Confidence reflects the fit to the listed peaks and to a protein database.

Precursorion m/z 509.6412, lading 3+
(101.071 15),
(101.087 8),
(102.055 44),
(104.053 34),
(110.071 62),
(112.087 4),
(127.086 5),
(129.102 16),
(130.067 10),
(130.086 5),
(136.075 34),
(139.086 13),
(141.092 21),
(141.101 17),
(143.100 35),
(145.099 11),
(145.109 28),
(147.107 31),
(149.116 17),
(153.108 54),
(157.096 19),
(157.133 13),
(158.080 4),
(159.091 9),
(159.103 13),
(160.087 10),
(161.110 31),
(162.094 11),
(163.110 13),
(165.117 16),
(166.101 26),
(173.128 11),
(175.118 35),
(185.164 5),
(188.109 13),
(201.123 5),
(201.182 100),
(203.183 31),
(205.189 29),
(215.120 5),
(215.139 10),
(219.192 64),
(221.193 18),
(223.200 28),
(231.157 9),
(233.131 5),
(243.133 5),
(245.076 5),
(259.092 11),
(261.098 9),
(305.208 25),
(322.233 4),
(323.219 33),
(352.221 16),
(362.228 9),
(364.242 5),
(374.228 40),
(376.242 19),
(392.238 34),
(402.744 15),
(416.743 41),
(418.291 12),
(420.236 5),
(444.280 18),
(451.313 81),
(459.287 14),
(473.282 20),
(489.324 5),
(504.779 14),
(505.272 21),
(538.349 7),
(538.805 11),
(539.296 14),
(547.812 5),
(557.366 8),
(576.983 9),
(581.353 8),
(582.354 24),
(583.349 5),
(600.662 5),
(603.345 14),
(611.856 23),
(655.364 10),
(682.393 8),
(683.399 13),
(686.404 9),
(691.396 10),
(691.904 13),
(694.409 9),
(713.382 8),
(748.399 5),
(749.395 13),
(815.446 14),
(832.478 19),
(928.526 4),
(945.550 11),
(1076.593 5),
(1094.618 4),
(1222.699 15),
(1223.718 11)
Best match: [iTRAQ8plex]-RLEEIMK[iTRAQ8plex] (prob. 0.30) / [iTRAQ8plex]-RIEEIMK[iTRAQ8plex] (prob. 0.30) / [iTRAQ8plex]-RLEELMK[iTRAQ8plex] (prob. 0.30)
The sequence fits with Ile and with Leu.
Observed mass: 1525.902 Da
Marked peaks under the best match:
- y1, 451.313
- y2, 582.354
- b1 2+, 231.157
- b3 2+, 352.221
- b4, 832.478
- b4 2+, 416.743
- b5, 945.550
- b5 2+, 473.282
- b6, 1076.593
- b6 2+, 538.805
- b2-NH3, 557.366
- b3-NH3, 686.404
- b4-NH3, 815.446
- b5-NH3, 928.526
- Imm-E, 102.055
- Imm-M, 104.053
- Imm-R-NH3, 112.087
- intact tag, 305.208

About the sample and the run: Digestion protease: trypsin. The mass spectrometer was Q Exactive.